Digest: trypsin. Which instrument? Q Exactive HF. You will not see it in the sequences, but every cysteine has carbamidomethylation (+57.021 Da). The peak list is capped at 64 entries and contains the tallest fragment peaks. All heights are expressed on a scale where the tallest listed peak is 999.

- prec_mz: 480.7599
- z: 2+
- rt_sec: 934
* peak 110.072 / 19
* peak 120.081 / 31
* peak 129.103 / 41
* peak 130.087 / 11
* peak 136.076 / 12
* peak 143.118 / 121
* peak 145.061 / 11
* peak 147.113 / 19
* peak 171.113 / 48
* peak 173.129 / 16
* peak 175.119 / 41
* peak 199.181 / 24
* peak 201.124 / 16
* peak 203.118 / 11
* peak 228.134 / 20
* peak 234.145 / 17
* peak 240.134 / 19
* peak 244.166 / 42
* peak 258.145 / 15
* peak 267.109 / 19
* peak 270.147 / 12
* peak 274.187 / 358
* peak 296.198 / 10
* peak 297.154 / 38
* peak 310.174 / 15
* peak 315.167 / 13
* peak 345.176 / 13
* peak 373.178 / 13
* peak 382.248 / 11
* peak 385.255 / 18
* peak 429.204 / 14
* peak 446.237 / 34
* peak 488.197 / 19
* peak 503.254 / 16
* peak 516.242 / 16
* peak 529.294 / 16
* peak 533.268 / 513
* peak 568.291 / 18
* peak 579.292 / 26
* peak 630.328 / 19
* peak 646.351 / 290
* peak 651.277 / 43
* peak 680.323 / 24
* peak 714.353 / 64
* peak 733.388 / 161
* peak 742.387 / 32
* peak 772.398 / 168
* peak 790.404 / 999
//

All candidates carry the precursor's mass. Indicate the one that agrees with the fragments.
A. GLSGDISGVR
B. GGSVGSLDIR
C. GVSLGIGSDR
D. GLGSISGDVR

Selected: D, GLGSISGDVR. The counts of b and y ions that match are 7 for A, 1 for B, 1 for C and 10 for D.

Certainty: 99%
Interpreted peaks: 175.119 y1 | 274.187 y2 | 446.237 y4 | 533.268 y5 | 646.351 y6 | 733.388 y7 | 790.404 y8 | 171.113 b2 | 228.134 b3 | 315.167 b4 | 516.242 y5-17 | 772.398 y8-18 | 297.154 b4-18 | 143.118 a2 | 145.061 internal GS | 173.129 internal SI-28 | 201.124 internal SI | 240.134 internal LGS-18 | 258.145 internal LGS | 345.176 internal GSIS